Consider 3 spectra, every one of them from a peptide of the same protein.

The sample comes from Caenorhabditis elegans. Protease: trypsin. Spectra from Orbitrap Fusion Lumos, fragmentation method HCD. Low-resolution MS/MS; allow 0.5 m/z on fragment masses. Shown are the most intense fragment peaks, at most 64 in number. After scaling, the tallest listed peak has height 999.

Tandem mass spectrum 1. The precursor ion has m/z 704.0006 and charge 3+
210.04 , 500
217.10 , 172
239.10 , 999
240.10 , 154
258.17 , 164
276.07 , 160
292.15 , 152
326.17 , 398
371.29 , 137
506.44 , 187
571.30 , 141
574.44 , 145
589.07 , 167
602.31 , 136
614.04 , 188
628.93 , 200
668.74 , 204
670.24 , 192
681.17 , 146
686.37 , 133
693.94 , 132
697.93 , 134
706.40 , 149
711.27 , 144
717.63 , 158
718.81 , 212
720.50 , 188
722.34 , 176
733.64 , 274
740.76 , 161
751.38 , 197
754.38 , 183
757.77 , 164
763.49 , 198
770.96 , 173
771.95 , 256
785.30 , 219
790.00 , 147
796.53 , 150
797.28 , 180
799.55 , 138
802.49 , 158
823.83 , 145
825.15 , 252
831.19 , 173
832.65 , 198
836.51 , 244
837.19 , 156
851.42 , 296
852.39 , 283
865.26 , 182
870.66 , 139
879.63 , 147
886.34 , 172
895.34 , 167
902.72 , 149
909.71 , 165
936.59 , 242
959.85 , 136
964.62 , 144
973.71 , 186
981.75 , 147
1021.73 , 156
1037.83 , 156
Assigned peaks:
  239.10 y2 +GY
  326.17 y3 +S
  292.15 b2 +YK
  506.44 b4 +TI
  722.34 b6 +SE
  851.42 b7 +E
  964.62 b8 +L
  771.95 b13++
  836.51 b14++ +E
  936.59 b16++ or a8
Call: YKTISEELDSTFQELSGY
Probability correct: 0.99

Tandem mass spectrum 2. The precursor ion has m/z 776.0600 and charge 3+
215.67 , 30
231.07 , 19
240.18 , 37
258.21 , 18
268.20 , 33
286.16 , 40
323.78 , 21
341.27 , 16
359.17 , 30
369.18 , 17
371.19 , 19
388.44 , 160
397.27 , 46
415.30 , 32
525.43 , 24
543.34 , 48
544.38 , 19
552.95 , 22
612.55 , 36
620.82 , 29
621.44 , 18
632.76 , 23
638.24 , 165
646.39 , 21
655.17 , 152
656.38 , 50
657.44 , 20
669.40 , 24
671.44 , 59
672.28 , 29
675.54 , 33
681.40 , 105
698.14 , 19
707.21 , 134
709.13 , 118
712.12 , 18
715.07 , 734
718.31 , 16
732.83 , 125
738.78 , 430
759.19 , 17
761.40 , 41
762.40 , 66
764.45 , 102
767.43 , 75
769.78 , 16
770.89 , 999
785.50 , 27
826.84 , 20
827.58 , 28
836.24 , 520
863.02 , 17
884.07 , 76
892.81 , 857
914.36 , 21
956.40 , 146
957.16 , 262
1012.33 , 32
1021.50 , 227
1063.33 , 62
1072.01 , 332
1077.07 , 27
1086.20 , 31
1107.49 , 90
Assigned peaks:
  215.67 y3++ +RVR
  646.39 y5 +SE
  323.78 y5++
  388.44 y6++ +E
  620.82 y10++
  671.44 y11++ +T
  707.21 y12++ +A
  836.24 y14++ +EE
  892.81 y15++ +L
  956.40 y16++ +K
  1021.50 y17++ +E
  681.40 y17+++
  1072.01 y18++ +T
  715.07 y18+++
  1107.49 y19++ +A
  738.78 y19+++
  286.16 b3 +IAT
  415.30 b4 +E
  543.34 b5 +K
  785.50 b7 +LE
  914.36 b8 +E
  669.40 b12++
  268.20 b3-H2O
  397.27 b4-H2O
  638.24 y16+++ or b6-H2O
  544.38 b5 M+1
Call: IATEKLEEATHNVDESERVR
Probability correct: 0.99

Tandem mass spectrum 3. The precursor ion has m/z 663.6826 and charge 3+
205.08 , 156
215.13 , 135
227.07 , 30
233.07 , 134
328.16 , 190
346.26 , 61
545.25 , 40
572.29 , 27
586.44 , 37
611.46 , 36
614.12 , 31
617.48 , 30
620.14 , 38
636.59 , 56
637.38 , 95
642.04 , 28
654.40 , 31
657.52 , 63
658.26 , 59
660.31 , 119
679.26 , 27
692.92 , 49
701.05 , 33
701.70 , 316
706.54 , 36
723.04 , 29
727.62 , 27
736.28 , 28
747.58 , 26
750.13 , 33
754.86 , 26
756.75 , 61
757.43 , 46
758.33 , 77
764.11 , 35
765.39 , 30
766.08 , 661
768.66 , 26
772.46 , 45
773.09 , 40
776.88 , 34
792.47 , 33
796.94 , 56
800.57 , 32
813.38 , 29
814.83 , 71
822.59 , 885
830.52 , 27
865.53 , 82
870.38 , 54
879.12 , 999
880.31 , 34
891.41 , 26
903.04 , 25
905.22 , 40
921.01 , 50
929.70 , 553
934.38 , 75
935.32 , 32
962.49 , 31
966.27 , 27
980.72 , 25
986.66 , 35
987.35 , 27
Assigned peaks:
  545.25 y4
  701.70 y11++
  766.08 y12++ +E
  822.59 y13++ +L
  879.12 y14++ +L
  929.70 y15++ +T
  233.07 b2 +MT
  346.26 b3 +L
  865.53 b14++
  215.13 b2-H2O
  328.16 b3-H2O
  205.08 a2
Call: MTLLEEELERAEERLK
Probability correct: 0.99

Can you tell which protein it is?
Tropomyosin isoforms a/b/d/f (lev-11, Q22866).

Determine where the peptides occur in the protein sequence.
MTLLEEELERAEERLK (92-107), IATEKLEEATHNVDESERVR (108-127), YKTISEELDSTFQELSGY (267-284).

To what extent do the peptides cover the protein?
Coverage = 54/284 residues = 19%.